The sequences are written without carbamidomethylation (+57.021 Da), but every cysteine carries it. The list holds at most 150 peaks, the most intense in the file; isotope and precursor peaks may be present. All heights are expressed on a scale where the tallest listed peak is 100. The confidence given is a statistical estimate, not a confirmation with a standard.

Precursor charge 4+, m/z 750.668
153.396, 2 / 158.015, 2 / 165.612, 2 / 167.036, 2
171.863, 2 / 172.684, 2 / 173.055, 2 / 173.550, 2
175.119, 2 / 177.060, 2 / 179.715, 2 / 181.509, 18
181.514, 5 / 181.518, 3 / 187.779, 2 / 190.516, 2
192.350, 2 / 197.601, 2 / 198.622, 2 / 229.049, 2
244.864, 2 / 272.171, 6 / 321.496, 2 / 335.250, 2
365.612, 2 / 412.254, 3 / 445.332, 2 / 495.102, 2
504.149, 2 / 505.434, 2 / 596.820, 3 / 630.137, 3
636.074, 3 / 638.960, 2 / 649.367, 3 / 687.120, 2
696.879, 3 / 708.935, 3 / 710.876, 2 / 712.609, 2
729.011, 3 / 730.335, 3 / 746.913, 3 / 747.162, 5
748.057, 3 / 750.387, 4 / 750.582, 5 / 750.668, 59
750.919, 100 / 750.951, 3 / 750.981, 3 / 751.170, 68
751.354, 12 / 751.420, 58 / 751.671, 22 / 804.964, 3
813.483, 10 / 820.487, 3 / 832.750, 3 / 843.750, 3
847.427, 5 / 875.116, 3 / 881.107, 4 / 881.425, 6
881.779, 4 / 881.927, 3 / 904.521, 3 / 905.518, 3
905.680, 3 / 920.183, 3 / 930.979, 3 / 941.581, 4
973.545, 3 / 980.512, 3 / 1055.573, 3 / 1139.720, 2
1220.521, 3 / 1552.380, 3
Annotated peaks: y1 +R = 175.119, y7 = 813.483, y8 +K = 941.581, y10 +VV = 1139.720, y17^2 = 904.521, b7 = 730.335, b10 +ILV = 1055.573, b11^2 +H = 596.820, b13^2 +SL = 696.879, b18^2 = 930.979, b19^2 +V = 980.512, prec^4 = 750.668, prec^4 M+1 = 750.919, prec^4 M+2 = 751.170, prec^4 M+3 = 751.420
Leading candidate: KDSGNIDILVHSLANGPEVVKPLLEVSR, very likely
Mods: none
Molecular formula: C132H223N37O42
Calculated monoisotopic mass: 2998.6451 Da
Share of listed intensity explained: 59%
Bond coverage: 9 of 27
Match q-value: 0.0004
Species: Chlamydomonas reinhardtii
Observed mass: 2998.643 Da
Residues the ladder does not order: K1-D7, I8-V10, S12-L13, A14-E18, P22-S27

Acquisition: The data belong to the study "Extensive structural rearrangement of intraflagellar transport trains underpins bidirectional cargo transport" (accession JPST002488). Sample: Chlamydomonas reinhardtii. Proteolysis was carried out with trypsin. Acquired on Orbitrap Eclipse.